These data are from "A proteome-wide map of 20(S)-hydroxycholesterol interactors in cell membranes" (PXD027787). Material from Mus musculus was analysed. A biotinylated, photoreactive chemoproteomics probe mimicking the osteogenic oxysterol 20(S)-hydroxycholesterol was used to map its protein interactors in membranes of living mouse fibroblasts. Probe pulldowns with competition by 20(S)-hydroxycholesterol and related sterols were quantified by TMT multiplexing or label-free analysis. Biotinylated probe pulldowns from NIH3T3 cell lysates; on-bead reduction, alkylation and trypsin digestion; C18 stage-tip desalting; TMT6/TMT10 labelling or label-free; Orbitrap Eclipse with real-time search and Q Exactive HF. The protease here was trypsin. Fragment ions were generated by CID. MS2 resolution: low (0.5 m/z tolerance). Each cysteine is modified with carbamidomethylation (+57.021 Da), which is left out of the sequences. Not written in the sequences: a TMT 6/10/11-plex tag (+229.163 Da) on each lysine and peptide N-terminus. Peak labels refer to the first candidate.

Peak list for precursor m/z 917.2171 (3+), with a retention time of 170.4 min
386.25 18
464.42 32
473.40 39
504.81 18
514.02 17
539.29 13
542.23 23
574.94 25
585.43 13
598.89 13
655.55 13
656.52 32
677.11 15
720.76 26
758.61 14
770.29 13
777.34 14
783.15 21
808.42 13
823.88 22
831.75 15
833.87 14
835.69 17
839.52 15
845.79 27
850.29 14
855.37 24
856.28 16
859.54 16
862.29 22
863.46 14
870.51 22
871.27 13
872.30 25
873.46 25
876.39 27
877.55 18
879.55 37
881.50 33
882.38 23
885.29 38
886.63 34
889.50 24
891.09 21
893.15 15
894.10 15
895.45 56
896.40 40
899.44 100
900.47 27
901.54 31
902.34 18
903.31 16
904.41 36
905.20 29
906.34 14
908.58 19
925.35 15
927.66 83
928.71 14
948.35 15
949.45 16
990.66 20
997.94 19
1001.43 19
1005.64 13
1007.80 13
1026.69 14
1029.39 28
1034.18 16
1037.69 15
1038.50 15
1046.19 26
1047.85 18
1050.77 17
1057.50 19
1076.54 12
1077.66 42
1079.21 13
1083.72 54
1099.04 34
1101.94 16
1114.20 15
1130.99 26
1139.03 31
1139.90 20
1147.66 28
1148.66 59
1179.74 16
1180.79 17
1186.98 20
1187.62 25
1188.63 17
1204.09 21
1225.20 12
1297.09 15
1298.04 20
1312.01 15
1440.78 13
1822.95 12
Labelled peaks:
473.40 → y2+ +PK
927.66 → y4+ +PK
464.42 → y4++
1026.69 → y5+ +V
514.02 → y5++
1083.72 → y6+ +G
598.89 → y7++ +L
655.55 → y8++ +I
1147.66 → y16++
585.43 → b3+ +ILE
1077.66 → b7+
1148.66 → b8+ +A
656.52 → b9++ +Y
1440.78 → b10+ +E
777.34 → b11++ +I
1822.95 → b14+ +LGV
1139.03 → b16++ +PK
1187.62 → b17++ +P
928.71 → y4+ iso1
Proposed sequence: ILEESLYAYEILGVPKPK
Match confidence: 99%
Theoretical neutral mass: 2748.6286 Da
Bond coverage: 12 of 17
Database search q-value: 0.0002
Source protein: Dihydroxyacetone phosphate acyltransferase (Gnpat, P98192)
Position in protein: 286-303
Protein's organism: Mus musculus